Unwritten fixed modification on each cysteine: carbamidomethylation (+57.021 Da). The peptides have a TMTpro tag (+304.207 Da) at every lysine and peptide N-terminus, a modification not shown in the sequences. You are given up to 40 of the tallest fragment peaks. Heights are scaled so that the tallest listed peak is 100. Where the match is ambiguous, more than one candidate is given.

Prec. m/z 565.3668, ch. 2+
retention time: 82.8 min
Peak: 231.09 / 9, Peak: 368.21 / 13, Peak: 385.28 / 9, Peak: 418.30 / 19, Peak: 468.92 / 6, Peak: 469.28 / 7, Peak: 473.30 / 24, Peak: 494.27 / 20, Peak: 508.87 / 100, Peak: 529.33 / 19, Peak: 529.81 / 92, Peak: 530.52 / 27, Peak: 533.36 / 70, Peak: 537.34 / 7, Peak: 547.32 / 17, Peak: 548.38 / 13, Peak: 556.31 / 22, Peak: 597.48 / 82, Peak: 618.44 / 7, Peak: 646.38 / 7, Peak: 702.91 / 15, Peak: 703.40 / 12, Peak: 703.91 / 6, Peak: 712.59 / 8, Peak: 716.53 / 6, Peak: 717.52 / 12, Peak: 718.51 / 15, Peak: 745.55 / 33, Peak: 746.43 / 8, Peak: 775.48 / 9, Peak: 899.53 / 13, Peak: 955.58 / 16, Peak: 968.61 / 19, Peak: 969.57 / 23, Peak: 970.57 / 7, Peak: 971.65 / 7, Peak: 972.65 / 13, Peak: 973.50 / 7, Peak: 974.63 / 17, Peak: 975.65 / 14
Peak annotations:
597.48: y5
533.36: b2
745.55: b4
556.31: p-H2O²⁺
418.30: b1
955.58: b6
368.21: y3-NH3
717.52: a4
385.28: y3
712.59: y6
746.43: b4 isotope
646.38: b3
618.44: a3
Putative peptide: LDLVPLR
Certainty: probable, 95%
Modified residues: only the fixed ones | Monoisotopic mass: 1128.7191 Da | Bond coverage: 5 of 6 | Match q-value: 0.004 | Source protein: N-acetyltransferase domain-containing protein (KY5_0319, A0A291Q1F4) | Protein positions: 20-26

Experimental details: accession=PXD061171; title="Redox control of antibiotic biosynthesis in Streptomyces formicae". Sample from Streptomyces formicae. enzyme=trypsin. Data were collected with CID fragmentation on Orbitrap Eclipse. Low-resolution MS/MS; allow 0.5 m/z on fragment masses.